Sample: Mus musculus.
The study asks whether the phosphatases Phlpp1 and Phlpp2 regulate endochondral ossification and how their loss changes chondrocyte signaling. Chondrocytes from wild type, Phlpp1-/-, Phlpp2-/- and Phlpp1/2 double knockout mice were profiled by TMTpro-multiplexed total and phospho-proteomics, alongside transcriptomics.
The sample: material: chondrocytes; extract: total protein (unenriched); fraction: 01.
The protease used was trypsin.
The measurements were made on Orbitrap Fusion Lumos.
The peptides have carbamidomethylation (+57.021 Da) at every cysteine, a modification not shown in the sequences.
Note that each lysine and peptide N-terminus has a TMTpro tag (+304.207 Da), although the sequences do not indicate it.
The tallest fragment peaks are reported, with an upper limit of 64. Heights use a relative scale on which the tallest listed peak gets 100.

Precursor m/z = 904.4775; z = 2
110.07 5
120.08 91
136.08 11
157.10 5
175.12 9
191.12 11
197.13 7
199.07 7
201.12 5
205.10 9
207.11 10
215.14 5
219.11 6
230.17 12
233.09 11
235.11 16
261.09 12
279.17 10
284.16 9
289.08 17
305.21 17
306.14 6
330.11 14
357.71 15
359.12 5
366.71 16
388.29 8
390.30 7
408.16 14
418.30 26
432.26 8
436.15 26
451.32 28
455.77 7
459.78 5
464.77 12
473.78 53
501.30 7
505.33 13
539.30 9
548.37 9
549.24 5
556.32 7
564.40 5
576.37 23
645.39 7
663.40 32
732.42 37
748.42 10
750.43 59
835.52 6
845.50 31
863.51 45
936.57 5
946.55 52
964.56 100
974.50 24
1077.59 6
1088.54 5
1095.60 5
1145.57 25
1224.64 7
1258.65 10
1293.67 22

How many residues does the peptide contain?
It has 14 residues.

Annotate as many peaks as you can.
279.17  y2 +FL
418.30  b1 +L
505.33  b2 +S
576.37  b3 +A
663.40  b4 +S
750.43  b5 +S
863.51  b6 +L
964.56  b7 +T
1095.60  b8 +M
1224.64  b9 +E
645.39  b4-H2O
732.42  b5-H2O
845.50  b6-H2O
946.55  b7-H2O
1077.59  b8-H2O
1293.67  b10-H2O
390.30  a1
548.37  a3
835.52  a6
936.57  a7
191.12  internal-FA-CO
197.13  internal-LT-H2O
201.12  internal-SL
205.10  internal-TM-CO
207.11  internal-SF-CO
215.14  internal-LT
219.11  internal-FA
233.09  internal-TM
235.11  internal-SF
261.09  internal-ME
306.14  internal-SFA
120.08  Imm-F
305.21  tag ion

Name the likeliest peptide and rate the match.
LSASSLTMESFAFL (firm, 99%)